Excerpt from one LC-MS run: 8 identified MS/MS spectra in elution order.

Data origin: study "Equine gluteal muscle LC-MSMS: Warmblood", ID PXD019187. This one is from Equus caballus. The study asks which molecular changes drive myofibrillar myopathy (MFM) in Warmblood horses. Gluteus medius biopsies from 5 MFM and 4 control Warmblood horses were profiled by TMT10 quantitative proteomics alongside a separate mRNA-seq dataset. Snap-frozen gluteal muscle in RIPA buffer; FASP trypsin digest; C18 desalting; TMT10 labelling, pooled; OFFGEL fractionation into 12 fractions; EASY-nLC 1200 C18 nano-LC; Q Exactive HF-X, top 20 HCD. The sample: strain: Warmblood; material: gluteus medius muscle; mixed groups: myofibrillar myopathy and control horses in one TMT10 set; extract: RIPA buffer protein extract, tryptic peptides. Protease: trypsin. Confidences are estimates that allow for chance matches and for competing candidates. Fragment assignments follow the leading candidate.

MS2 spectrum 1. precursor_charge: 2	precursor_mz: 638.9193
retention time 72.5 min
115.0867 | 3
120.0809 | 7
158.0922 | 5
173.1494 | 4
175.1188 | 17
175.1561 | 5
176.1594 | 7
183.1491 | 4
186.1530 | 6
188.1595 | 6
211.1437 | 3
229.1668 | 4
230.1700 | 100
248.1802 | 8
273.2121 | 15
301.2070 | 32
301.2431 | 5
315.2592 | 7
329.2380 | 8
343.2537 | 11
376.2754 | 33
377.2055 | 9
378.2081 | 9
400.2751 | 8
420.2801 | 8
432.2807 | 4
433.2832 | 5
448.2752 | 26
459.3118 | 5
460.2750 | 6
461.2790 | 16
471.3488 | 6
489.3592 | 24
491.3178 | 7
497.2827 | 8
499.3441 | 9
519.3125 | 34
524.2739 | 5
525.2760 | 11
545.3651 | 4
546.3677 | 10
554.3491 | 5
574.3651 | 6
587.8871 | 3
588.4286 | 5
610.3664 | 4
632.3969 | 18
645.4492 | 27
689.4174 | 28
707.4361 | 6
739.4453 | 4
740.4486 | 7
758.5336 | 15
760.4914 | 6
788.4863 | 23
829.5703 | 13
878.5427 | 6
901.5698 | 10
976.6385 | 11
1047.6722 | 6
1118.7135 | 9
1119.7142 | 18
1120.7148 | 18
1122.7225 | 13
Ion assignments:
- 120.0809: imm F
- 230.1700: intact tag
- 273.2121: a1
- 301.2070: b1
- 376.2754: y1
- 420.2801: a2
- 448.2752: b2
- 471.3488: y2-H2O
- 489.3592: y2
- 491.3178: a3
- 519.3125: b3
- 588.4286: y3
- 632.3969: b4
- 645.4492: y4
- 689.4174: b5
- 758.5336: y5
- 760.4914: a6
- 788.4863: b6
- 829.5703: y6
- 901.5698: b7
- 976.6385: y7
First choice: [+229.1629]-AFALGVIK[+229.1629] (99%)
Order not shown by the fragments: none

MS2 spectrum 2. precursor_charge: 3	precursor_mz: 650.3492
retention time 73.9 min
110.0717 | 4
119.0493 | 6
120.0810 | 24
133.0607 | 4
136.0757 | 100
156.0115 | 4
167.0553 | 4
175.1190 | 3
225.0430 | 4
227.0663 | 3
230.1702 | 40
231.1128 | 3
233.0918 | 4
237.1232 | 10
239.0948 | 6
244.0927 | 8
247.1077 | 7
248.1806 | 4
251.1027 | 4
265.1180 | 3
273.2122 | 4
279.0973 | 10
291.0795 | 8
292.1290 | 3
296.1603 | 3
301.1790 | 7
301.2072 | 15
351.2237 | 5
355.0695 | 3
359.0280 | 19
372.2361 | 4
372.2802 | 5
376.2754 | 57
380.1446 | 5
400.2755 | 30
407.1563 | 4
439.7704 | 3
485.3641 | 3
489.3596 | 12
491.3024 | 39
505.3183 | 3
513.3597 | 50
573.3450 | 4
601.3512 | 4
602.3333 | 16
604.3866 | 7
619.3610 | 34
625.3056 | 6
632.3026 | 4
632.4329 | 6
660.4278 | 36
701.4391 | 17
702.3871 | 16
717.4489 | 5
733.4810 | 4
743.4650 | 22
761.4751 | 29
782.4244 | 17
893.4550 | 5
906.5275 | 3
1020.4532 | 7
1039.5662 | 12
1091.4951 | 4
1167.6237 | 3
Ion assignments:
- 120.0810: imm F
- 136.0757: imm Y
- 230.1702: intact tag
- 237.1232: TY-CO internal
- 244.0927: DQ internal
- 247.1077: TY-H2O internal
- 251.1027: YD-CO internal
- 265.1180: TY internal
- 273.2122: a1
- 279.0973: YD internal
- 292.1290: QY internal
- 301.1790: y3-H2O²⁺
- 301.2072: b1
- 372.2802: a2
- 376.2754: y1
- 380.1446: TYD internal
- 400.2755: b2
- 407.1563: YDQ internal
- 485.3641: a3
- 491.3024: y2
- 513.3597: b3
- 601.3512: y3-H2O
- 602.3333: y3-NH3
- 619.3610: y3
- 632.4329: a4
- 660.4278: b4
- 733.4810: a5
- 743.4650: b5-H2O
- 761.4751: b5
- 782.4244: y4
- 893.4550: y5-NH3
- 906.5275: b6-H2O
- 1039.5662: b7
- 1167.6237: b8
First choice: [+229.1629]-AVLFTYDQYQDK[+229.1629] (99%)
Order not shown by the fragments: Y6-D7

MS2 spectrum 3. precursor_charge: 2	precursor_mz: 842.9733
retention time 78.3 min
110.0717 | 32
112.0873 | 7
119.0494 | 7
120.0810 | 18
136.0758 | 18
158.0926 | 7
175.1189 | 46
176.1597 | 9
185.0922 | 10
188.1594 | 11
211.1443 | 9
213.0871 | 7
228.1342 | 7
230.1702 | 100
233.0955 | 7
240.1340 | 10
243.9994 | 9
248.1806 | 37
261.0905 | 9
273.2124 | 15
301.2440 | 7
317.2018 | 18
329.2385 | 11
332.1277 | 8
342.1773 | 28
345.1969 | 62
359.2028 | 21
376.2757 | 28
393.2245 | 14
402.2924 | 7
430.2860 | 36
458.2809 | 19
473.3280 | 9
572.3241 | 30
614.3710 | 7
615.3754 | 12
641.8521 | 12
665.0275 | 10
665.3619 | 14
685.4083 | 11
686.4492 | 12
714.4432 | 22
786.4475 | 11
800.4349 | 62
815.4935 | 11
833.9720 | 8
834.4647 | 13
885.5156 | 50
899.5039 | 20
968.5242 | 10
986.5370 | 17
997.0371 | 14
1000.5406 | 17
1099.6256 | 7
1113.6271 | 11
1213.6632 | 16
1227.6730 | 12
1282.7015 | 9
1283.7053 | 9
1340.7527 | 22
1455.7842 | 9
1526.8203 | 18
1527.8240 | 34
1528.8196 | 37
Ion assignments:
- 112.0873: imm R-NH3
- 158.0926: y1-NH3
- 175.1189: y1
- 185.0922: PS internal
- 211.1443: LP internal
- 228.1342: LN internal
- 230.1702: intact tag
- 317.2018: a1
- 342.1773: y3-NH3
- 345.1969: b1
- 359.2028: y3
- 430.2860: a2
- 458.2809: b2
- 572.3241: b3
- 685.4083: b4
- 786.4475: y7
- 800.4349: b5
- 833.9720: p-H2O²⁺
- 834.4647: p-NH3²⁺
- 885.5156: y8
- 899.5039: b6
- 968.5242: b7-H2O
- 986.5370: b7
- 1000.5406: y9
- 1099.6256: b8
- 1113.6271: y10
- 1213.6632: b9
- 1227.6730: y11
- 1340.7527: y12
First choice: [+229.1629]-DLNLDVSINLPSR (99%)
Order not shown by the fragments: P11-S12

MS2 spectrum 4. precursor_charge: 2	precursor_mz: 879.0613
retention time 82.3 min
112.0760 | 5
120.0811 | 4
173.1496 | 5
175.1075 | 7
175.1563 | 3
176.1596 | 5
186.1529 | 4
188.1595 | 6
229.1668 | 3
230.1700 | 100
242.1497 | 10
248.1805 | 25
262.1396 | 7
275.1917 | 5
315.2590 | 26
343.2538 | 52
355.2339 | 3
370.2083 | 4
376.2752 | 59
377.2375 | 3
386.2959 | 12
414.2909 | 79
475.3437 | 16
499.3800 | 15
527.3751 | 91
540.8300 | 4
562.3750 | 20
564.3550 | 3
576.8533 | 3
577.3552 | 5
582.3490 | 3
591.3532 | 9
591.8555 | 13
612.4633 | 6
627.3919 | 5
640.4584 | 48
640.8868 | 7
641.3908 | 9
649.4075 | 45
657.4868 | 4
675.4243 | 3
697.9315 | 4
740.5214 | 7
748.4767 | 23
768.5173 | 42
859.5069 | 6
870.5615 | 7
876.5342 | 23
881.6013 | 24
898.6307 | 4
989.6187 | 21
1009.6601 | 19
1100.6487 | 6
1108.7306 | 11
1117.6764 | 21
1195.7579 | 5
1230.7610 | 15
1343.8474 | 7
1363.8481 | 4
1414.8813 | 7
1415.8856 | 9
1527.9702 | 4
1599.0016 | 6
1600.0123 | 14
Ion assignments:
- 230.1700: intact tag
- 242.1497: IQ internal
- 315.2590: a1
- 343.2538: b1
- 355.2339: LIQ internal
- 370.2083: QLQ internal
- 376.2752: y1
- 386.2959: a2
- 414.2909: b2
- 475.3437: y2
- 499.3800: a3
- 527.3751: b3
- 562.3750: y3
- 612.4633: a4
- 640.4584: b4
- 649.4075: y4
- 740.5214: a5
- 748.4767: y5
- 768.5173: b5
- 859.5069: y6-NH3
- 870.5615: p-NH3²⁺
- 876.5342: y6
- 881.6013: b6
- 989.6187: y7
- 1009.6601: b7
- 1100.6487: y8-NH3
- 1108.7306: b8
- 1117.6764: y8
- 1195.7579: b9
- 1230.7610: y9
- 1343.8474: y10
- 1363.8481: b11-H2O
- 1414.8813: y11
- 1415.8856: y11 M+1
First choice: [+229.1629]-LALIQLQVSSVK[+229.1629] (99%)
Order not shown by the fragments: none

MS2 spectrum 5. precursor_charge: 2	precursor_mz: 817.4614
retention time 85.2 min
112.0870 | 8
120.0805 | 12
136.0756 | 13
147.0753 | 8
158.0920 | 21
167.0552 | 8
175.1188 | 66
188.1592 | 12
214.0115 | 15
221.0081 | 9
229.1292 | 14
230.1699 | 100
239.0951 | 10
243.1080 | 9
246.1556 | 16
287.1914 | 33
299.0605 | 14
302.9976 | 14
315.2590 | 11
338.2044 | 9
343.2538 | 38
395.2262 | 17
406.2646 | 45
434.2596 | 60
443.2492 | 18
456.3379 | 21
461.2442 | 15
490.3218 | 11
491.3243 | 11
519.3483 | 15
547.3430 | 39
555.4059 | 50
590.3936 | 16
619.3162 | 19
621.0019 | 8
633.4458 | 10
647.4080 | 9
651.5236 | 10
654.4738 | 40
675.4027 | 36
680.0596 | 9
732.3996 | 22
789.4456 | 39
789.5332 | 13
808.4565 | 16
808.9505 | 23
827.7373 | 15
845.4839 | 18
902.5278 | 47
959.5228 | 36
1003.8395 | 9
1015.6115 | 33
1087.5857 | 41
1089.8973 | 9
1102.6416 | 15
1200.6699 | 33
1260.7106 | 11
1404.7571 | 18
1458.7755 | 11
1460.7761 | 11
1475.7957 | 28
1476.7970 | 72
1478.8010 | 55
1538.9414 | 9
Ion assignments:
- 112.0870: imm R-NH3
- 120.0805: imm F
- 158.0920: y1-NH3
- 175.1188: y1
- 229.1292: y2-NH3
- 230.1699: intact tag
- 243.1080: QN internal
- 246.1556: y2
- 287.1914: b1
- 406.2646: a2
- 434.2596: b2
- 461.2442: y4
- 519.3483: a3
- 547.3430: b3
- 619.3162: y6
- 647.4080: a4
- 675.4027: b4
- 732.3996: y7
- 789.4456: b5
- 808.4565: p-H2O²⁺
- 808.9505: p-NH3²⁺
- 845.4839: y8
- 902.5278: b6
- 959.5228: y9
- 1015.6115: b7
- 1087.5857: y10
- 1102.6416: b8
- 1200.6699: y11
- 1260.7106: b10
First choice: [+229.1629]-GFLQNLLSASQAR (99%)
Order not shown by the fragments: none

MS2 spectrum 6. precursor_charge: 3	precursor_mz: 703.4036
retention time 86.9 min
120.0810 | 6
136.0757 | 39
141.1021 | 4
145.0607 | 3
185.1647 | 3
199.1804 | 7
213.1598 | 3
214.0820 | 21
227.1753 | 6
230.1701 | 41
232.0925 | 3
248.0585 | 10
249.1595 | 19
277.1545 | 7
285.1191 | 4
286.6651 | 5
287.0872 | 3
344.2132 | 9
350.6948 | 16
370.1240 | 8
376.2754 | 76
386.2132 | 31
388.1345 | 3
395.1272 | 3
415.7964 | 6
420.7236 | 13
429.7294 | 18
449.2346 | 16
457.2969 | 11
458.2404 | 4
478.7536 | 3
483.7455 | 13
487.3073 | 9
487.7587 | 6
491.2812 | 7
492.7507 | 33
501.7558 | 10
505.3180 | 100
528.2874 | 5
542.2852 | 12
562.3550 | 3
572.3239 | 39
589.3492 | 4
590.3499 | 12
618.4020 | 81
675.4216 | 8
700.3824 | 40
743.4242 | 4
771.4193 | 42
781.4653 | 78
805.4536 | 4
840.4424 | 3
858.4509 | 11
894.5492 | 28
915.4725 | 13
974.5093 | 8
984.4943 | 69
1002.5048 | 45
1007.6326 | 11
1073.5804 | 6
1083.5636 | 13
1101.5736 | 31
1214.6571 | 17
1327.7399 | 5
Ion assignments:
- 136.0757: imm Y
- 145.0607: SG internal
- 185.1647: VL-CO internal
- 199.1804: LL-CO internal
- 213.1598: VL internal
- 214.0820: SGS-H2O internal
- 227.1753: LL internal
- 230.1701: intact tag
- 232.0925: SGS internal
- 249.1595: LY-CO internal
- 277.1545: LY internal
- 344.2132: b1
- 376.2754: y1
- 457.2969: b2
- 487.3073: y2-H2O
- 505.3180: y2
- 572.3239: b3
- 618.4020: y3
- 700.3824: b4
- 743.4242: a5
- 771.4193: b5
- 781.4653: y4
- 840.4424: b6-H2O
- 858.4509: b6
- 894.5492: y5
- 915.4725: b7
- 974.5093: a8
- 984.4943: b8-H2O
- 1002.5048: b8
- 1007.6326: y6
- 1073.5804: a9
- 1083.5636: b9-H2O
- 1101.5736: b9
- 1214.6571: b10
- 1327.7399: b11
First choice: [+229.1629]-NLDQASGSVLLYLEK[+229.1629] (99%)
Order not shown by the fragments: none

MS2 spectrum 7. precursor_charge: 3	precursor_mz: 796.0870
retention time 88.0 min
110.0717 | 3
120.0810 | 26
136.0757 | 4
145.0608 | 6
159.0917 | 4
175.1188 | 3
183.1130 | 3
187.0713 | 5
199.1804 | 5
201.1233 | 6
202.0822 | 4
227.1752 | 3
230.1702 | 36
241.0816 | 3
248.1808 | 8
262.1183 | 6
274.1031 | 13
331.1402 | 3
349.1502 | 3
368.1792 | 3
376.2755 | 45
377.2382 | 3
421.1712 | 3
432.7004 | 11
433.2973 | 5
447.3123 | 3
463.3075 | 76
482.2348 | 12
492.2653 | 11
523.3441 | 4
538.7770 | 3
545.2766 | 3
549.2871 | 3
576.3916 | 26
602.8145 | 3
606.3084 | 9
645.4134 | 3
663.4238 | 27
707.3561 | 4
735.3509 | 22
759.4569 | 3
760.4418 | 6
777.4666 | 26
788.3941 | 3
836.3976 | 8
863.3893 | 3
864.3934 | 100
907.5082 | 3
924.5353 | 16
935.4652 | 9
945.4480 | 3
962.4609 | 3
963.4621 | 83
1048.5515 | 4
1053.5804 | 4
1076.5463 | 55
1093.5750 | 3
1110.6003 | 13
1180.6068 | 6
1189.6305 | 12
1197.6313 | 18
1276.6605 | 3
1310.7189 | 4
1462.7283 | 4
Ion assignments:
- 120.0810: imm F
- 145.0608: SG internal
- 183.1130: IS-H2O internal
- 187.0713: GE internal
- 199.1804: LI-CO internal
- 201.1233: IS internal
- 202.0822: NS internal
- 227.1752: LI internal
- 230.1702: intact tag
- 262.1183: FN internal
- 274.1031: SGE internal
- 331.1402: FNS-H2O internal
- 349.1502: FNS internal
- 376.2755: y1
- 377.2382: b1
- 421.1712: SGEF internal
- 463.3075: y2
- 492.2653: b2
- 549.2871: b3
- 576.3916: y3
- 606.3084: b4
- 645.4134: y4-H2O
- 663.4238: y4
- 707.3561: a5
- 735.3509: b5
- 759.4569: y5-H2O
- 760.4418: y5-NH3
- 777.4666: y5
- 836.3976: a6
- 864.3934: b6
- 907.5082: y6-NH3
- 924.5353: y6
- 935.4652: a7
- 945.4480: b7-H2O
- 963.4621: b7
- 1048.5515: a8
- 1053.5804: y7
- 1076.5463: b8
- 1093.5750: y8-NH3
- 1110.6003: y8
- 1180.6068: y9-NH3
- 1189.6305: b9
- 1197.6313: y9
- 1276.6605: b10
- 1310.7189: y10
- 1462.7283: b12
First choice: [+229.1629]-FDGGEEVLISGEFNSLSK[+229.1629] (99%)
Order not shown by the fragments: none

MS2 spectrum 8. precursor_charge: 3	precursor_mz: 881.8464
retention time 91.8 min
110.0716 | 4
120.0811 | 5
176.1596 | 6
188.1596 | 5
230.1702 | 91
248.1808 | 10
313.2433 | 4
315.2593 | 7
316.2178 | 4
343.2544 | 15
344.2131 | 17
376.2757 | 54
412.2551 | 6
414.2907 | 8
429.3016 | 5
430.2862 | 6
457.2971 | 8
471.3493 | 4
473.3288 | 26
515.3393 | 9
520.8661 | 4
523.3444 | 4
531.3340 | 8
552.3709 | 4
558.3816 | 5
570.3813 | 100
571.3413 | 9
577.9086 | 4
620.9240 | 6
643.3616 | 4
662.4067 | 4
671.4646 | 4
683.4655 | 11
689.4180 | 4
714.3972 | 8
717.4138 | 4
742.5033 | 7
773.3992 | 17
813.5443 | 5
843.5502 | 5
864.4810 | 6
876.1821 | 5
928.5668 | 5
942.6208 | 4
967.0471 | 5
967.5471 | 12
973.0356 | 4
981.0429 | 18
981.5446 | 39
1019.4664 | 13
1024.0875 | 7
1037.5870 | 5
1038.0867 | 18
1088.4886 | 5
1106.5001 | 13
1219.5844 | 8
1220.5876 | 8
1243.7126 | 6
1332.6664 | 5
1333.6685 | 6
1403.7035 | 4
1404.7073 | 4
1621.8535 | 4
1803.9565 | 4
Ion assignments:
- 230.1702: intact tag
- 316.2178: a1
- 344.2131: b1
- 376.2757: y1
- 429.3016: a2
- 457.2971: b2
- 471.3493: LK[+229.1629] internal
- 473.3288: y2
- 520.8661: y5²⁺
- 552.3709: y3-H2O
- 558.3816: SLK[+229.1629] internal
- 570.3813: y3
- 571.3413: b3
- 620.9240: y7²⁺
- 671.4646: SLK[+229.1629]I internal
- 683.4655: y4
- 773.3992: b5
- 876.1821: p-NH3³⁺
- 981.0429: b14²⁺
- 981.5446: b14²⁺ M+1
- 1019.4664: b7
- 1037.5870: b15²⁺
- 1088.4886: b8-H2O
- 1106.5001: b8
- 1219.5844: b9
- 1220.5876: b9 M+1
- 1332.6664: b10
- 1333.6685: b10 M+1
- 1403.7035: b11
- 1404.7073: b11 M+1
First choice: [+229.1629]-NLNSDMDSILASLK[+229.1629]IPPK[+229.1629] (99%)
Order not shown by the fragments: S4-D5, M6-D7, S12-L13